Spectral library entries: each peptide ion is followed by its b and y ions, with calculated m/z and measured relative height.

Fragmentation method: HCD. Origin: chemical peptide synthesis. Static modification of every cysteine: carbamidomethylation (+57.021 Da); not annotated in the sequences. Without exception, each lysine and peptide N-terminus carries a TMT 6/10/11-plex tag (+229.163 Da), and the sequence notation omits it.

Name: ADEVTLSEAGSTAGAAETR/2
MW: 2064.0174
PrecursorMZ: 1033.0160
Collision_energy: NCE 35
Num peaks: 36
175.119 32 y1
276.167 69 y2
301.207 31 b1
405.209 4 y3
416.234 98 b2
476.246 6 y4
545.277 100 b3
547.283 9 y5
604.305 13 y6
644.345 64 b4
675.342 13 y7
745.393 54 b5
776.390 9 y8
858.477 34 b6
863.422 7 y9
920.443 21 y10
945.509 23 b7
991.480 54 y11
1074.552 25 b8
1120.523 20 y12
1145.589 22 b9
1202.610 12 b10
1207.555 59 y13
1289.642 9 b11
1320.639 34 y14
1390.690 3 b12
1421.687 60 y15
1461.727 4 b13
1518.749 5 b14
1520.755 28 y16
1589.786 6 b15
1649.798 44 y17
1660.823 3 b16
1764.825 16 y18
1789.865 5 b17
1890.913 10 b18

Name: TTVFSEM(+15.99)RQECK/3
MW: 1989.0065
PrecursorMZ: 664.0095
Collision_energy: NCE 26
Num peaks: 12
331.218 1 b1
376.276 1 y1
531.334 1 b3
536.306 3 y2
548.776 12 y6++
599.310 2 b8++
663.340 100 b9++
727.861 3 b10++
730.347 2 y9++
793.408 1 y4
830.405 2 y11++
894.477 7 b6

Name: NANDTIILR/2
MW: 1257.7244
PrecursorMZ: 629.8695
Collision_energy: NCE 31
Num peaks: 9
175.119 86 y1
344.213 29 b1
615.419 86 y5
644.320 100 b4
745.368 43 b5
858.452 57 b6
915.526 14 y8
971.536 29 b7
1084.620 29 b8

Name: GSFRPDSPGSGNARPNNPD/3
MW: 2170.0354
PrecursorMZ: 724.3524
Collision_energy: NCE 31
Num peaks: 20
231.098 11 y2
339.200 9 b4++
345.140 1 y3
445.240 100 b6++
488.756 13 b7++
521.292 2 b3
556.236 4 y5
565.793 1 b9++
598.276 3 y12++
609.309 2 b10++
637.820 1 b11++
694.841 2 b12++
712.337 1 y6
730.360 2 b13++
783.374 2 y7
808.411 4 b14++
1098.492 1 y11
1195.545 5 y12
1282.577 15 y13
1494.657 2 y15

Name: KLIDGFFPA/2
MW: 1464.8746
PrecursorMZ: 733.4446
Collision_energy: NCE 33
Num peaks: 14
187.108 79 y2
334.176 13 y3
464.815 38 b4++
493.326 11 b5++
566.860 71 b6++
587.428 3 b1
640.394 100 b7++
688.921 3 b8++
700.512 2 b2
813.596 2 b3
928.623 5 b4
985.645 2 b5
1132.713 12 b6
1279.781 14 b7

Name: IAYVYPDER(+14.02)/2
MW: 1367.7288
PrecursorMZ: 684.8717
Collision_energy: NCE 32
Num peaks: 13
189.135 19 y1
318.177 100 y2
343.254 17 b1
414.291 13 b2
530.257 3 y4
577.355 11 b3
676.423 13 b4
693.320 3 y5
792.389 2 y6
839.486 6 b5
955.452 1 y7
1026.489 3 y8
1051.566 7 b7

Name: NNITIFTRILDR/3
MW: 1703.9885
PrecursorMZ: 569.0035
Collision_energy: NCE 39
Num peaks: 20
175.119 100 y1
290.146 4 y2
344.213 9 b1
387.235 3 y6++
403.230 7 y3
458.256 41 b2
460.769 3 y7++
516.314 13 y4
517.311 6 y8++
567.835 5 y9++
571.340 21 b3
595.348 11 b8++
624.377 3 y10++
651.890 3 b9++
672.388 23 b4
681.399 5 y11++
708.432 5 b10++
765.946 48 b11++
785.472 9 b5
932.540 2 b6